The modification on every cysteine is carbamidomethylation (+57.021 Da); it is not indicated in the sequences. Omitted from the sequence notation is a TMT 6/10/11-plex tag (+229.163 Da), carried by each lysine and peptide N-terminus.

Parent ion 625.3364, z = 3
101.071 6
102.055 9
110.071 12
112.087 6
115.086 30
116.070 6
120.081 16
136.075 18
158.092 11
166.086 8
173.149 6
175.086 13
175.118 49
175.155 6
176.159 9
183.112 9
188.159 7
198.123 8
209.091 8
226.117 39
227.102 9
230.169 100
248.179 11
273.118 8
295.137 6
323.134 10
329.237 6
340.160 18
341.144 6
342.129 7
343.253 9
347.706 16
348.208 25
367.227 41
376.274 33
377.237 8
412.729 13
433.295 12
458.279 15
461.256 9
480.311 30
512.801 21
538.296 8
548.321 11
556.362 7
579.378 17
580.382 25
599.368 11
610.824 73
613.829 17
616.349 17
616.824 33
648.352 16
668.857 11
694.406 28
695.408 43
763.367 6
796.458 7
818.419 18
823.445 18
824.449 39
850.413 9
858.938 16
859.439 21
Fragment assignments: 175.12 (y1), 538.30 (y4), 512.80 (y6(2+)), 613.83 (y8(2+)), 377.24 (b1), 648.35 (b4), 850.41 (b6), 668.86 (b8(2+)), 158.09 (y1-NH3), 102.06 (Imm-E), 112.09 (Imm-R-NH3), 120.08 (Imm-F), 136.08 (Imm-Y), 230.17 (cleaved tag)
Call: FGVDSDKELSYR (90%)
Calculated mass: 1872.9987 Da; Mass error: -6.1 ppm; Bond coverage: 5 of 11; Order not fixed by the main ion series: G2-D4, S5-D6, K7-E8, L9-Y11

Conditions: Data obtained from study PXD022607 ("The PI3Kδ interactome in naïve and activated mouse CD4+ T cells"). The sample was obtained from Mus musculus. Peptides were generated by digestion with trypsin. MS/MS on Q Exactive Plus, fragmentation by HCD.